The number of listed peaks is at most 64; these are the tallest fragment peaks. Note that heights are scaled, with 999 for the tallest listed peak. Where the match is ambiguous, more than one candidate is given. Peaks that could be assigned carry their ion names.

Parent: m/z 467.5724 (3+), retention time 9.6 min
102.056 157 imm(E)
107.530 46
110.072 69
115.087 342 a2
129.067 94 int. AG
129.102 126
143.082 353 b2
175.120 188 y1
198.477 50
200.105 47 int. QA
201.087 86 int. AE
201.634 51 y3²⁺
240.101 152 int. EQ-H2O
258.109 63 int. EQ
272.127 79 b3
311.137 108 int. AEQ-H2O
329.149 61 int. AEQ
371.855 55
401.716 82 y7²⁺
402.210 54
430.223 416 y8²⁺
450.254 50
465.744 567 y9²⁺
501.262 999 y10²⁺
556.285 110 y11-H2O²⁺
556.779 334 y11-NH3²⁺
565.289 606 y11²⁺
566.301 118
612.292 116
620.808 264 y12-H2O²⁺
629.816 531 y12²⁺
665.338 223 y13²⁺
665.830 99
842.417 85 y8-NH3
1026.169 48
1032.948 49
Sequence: AAEQAAGAAEEARR
Chance of being right: 0.99
Not ruled out: none close
Elemental formula: C55H93N21O22
Explained intensity: 87%
From protein: Methyl-accepting chemotaxis protein (C3Y92_16440, A0A4P6HPW1)
Neutral mass: 1399.695 Da

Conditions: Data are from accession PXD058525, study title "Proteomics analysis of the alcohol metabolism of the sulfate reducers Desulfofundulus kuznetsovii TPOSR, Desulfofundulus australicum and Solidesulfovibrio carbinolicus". Conditions of this sample: material: cells; genotype: wild type; treatment: electron donor: methanol; dose: 20 mM; medium: sulfate basal medium with cobalt and vitamin B12; time: mid-exponential phase. The peptides come from proteins digested with trypsin. Acquisition details: instrument Orbitrap Exploris 480, fragmentation HCD.